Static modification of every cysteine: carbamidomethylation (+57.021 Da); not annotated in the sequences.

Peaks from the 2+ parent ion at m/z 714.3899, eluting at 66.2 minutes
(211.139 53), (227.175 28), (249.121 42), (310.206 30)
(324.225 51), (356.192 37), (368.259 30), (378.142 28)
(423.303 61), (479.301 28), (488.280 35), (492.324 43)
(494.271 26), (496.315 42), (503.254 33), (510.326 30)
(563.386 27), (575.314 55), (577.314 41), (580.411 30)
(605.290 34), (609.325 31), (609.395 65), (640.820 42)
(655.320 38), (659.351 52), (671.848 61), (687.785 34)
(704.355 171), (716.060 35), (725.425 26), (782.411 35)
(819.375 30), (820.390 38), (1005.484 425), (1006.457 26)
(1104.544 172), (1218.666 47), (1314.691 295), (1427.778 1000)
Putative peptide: LPLVSVDESLAER (confidence 0.99)
PTMs: none | Calculated mass: 1426.7668 Da | Bond coverage: 9 of 12 | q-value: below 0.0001 | Organism: Flavobacterium johnsoniae | Neutral mass: 1426.765 Da | Order not fixed by the main ion series: L10-R13
Labelled peaks:
1427.78  parent
1005.48  y9
1314.69  y12
1104.54  y10
704.36  y6
609.40  b6
423.30  b4
575.31  y5
324.23  b3
492.32  b5-H2O
496.32  internal-PLVSV
488.28  y4
503.25  y9++
609.33  y11++
819.38  y7
510.33  b5

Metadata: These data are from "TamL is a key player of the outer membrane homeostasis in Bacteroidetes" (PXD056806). Biological source: Flavobacterium johnsoniae. Sample conditions: medium: CYE medium. Cleaved with trypsin. Data were collected on timsTOF Pro.